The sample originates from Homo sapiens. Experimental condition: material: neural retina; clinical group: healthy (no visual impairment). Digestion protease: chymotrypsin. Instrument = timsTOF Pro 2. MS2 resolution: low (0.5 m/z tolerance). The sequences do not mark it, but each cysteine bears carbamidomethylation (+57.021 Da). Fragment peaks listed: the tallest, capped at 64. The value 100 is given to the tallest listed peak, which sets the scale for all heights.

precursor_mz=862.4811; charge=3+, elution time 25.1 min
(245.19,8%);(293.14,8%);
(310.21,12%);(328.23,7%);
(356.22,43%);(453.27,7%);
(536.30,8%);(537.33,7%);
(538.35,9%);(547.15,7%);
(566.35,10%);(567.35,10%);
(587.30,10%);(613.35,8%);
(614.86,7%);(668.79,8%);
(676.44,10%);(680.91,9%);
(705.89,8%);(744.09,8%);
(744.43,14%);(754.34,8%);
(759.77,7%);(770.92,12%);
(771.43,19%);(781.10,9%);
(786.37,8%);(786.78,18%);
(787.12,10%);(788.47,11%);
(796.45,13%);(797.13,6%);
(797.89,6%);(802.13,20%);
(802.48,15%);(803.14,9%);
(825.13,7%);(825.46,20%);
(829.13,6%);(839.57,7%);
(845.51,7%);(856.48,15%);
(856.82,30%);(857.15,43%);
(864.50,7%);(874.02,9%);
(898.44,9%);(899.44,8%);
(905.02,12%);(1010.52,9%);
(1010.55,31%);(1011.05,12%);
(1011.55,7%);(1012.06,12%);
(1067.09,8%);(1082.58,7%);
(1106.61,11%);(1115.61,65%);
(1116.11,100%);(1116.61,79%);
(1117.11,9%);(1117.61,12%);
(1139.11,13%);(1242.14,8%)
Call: INQPLPDLKNVKSKIGSTDNIKY
How sure: fairly high
Modifications: none
Formula: C115H193N31O36
Precursor mass error: -0.4 ppm
Explained intensity: 47%
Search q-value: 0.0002
Source protein: Microtubule-associated protein 2 (MAP2, P11137)
Protein's organism: Homo sapiens
Stretches of unproven order: P6-K12, S13-K14, I15-I21
What each peak is:
mz,ion
293.14,y2-NH3
310.21,y2
328.23,a3
356.22,b3
453.27,b4
538.35,a5
566.35,b5
613.35,y11 2+
680.91,b12 2+
744.43,y20 3+
787.12,y21 3+
788.47,b14 2+
802.48,b22 3+
825.13,y22 3+
856.82,parent-H2O 3+
864.50,b16-H2O 2+
1010.55,y9
1011.05,y18 2+
1067.09,y19 2+
1116.11,y20 2+
1116.61,b10-NH3
1139.11,b21 2+